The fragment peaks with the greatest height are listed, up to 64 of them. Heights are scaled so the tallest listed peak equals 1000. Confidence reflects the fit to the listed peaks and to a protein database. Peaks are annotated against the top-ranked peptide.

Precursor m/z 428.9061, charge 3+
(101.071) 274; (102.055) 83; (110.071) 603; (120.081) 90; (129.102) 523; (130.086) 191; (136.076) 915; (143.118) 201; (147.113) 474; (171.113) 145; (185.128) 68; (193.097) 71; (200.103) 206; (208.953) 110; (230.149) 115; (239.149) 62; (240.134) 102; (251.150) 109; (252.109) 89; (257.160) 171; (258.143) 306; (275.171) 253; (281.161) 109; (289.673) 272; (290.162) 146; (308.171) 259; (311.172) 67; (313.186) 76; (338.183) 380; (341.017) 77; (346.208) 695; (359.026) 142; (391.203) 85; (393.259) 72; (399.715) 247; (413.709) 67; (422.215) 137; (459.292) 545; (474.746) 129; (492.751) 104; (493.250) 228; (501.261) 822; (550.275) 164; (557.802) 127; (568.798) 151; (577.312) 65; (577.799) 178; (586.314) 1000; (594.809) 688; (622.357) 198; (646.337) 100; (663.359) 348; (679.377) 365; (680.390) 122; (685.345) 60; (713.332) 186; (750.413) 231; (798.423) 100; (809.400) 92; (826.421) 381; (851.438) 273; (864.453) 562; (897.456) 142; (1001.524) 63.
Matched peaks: 147.113 = y1 +K | 275.171 = y2 +Q | 346.208 = y3 +A | 459.292 = y4 +L | 230.149 = y4^2 | 622.357 = y5 +Y | 679.377 = y6 +G | 750.413 = y7 +A | 864.453 = y8 +N | 1001.524 = y9 +H | 501.261 = y9^2 | 557.802 = y10^2 +L | 586.314 = y11^2 +G | 171.113 = b2 +LG | 663.359 = b7 | 826.421 = b8 +Y | 413.709 = b8^2 | 129.102 = y1-H2O | 130.086 = y1-NH3 | 257.160 = y2-H2O | 258.143 = y2-NH3 | 492.751 = y9-NH3^2 | 577.799 = y11-NH3^2 | 646.337 = b7-NH3 | 809.400 = b8-NH3 | 143.118 = a2 | 798.423 = a8 | 185.128 = int LA | 200.103 = int AQ | 251.150 = int LH | 252.109 = int HN | 308.171 = int GLH | 313.186 = int LAQ | 422.215 = int GLHN | 101.071 = Q immonium | 110.071 = H immonium | 136.076 = Y immonium
Peptide candidates:
- LGLHNAGYLAQK | 99%
Formula: C58H93N17O16
Calculated mass: 1283.6986 Da
Mass error: -1.7 ppm
Bond coverage: 11 of 11
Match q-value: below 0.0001
Measured neutral mass: 1283.696 Da
Order taken from the database: none

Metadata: The sample was digested using trypsin. Fragmentation was carried out by HCD, with Orbitrap Exploris 480 as the instrument.